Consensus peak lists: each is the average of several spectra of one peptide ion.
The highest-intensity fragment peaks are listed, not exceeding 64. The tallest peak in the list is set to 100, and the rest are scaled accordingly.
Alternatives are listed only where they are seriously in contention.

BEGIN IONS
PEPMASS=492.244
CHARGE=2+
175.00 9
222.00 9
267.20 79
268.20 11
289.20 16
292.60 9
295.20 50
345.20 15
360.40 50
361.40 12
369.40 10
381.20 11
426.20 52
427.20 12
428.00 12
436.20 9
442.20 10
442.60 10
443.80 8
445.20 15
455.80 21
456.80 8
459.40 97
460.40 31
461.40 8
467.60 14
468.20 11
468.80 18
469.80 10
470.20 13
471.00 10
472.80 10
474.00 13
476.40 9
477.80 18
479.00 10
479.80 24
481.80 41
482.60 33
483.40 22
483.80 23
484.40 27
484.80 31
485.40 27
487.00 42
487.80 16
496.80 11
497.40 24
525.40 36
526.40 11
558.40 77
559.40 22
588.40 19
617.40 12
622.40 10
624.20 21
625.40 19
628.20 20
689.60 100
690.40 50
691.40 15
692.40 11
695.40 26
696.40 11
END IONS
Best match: MYMVVANR
Match confidence: almost certain
Calculated monoisotopic mass: 982.4728 Da; Bonds covered: 6 of 7; Stretches of unproven order: M1-Y2
What each peak is:
ion	m/z
y1 +R	175.00
y2 +N	289.20
y3 +A	360.40
y4 +V	459.40
y5 +V	558.40
y6 +M	689.60
b2 +MY	295.20
b3 +M	426.20
b4 +V	525.40
b6 +VA	695.40
a2	267.20
y3 M+1	361.40
b3 M+1	427.20
y4 M+1	460.40
b4 M+1	526.40
y5 M+1	559.40
y6 M+1	690.40
b6 M+1	696.40

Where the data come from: The sample is from Danio rerio. For these spectra the fragmentation method was CID. MS2 resolution: low (0.5 m/z tolerance).